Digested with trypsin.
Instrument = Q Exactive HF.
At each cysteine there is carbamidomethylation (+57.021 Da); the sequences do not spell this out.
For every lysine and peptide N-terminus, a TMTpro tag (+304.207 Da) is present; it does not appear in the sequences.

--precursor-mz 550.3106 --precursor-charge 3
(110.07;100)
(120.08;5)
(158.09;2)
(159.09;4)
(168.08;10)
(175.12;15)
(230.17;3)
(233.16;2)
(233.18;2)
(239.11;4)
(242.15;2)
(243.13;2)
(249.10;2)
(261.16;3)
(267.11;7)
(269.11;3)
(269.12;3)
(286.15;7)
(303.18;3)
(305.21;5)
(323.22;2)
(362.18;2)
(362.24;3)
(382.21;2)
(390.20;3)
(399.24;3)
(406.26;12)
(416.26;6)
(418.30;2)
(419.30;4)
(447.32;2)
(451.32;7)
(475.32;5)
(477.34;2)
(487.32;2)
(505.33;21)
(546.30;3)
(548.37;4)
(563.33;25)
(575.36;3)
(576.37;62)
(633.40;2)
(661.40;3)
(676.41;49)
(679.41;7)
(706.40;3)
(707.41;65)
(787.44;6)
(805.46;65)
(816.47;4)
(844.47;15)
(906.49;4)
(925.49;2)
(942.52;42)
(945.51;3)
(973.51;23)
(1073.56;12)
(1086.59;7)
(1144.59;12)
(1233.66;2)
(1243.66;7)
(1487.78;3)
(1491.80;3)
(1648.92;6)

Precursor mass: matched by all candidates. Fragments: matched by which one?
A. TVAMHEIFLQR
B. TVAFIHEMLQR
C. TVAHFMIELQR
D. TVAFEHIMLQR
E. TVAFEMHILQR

Option A. Tally of matched b and y ions: 18 for A, 10 for B, 10 for C, 10 for D and 10 for E.

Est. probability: 99%
Fragment ions: 175.12: y1, 303.18: y2, 416.26: y3, 563.33: y4, 676.41: y5, 805.46: y6, 942.52: y7, 1073.56: y8, 1144.59: y9, 1243.66: y10, 406.26: b1, 505.33: b2, 576.37: b3, 707.41: b4, 844.47: b5, 973.51: b6, 1086.59: b7, 1233.66: b8, 158.09: y1-NH3, 286.15: y2-NH3, 399.24: y3-NH3, 546.30: y4-NH3, 787.44: y6-H2O, 925.49: y7-NH3, 487.32: b2-H2O, 477.34: a2, 548.37: a3, 679.41: a4, 816.47: a5, 945.51: a6, 1648.92: p, 233.16: internal IF-CO, 239.11: internal HE-CO, 242.15: internal LQ, 243.13: internal EI, 249.10: internal HE-H2O, 261.16: internal IF, 267.11: internal HE, 269.11: internal MH, 390.20: internal EIF, 110.07: imm(H), 120.08: imm(F), 305.21: tag ion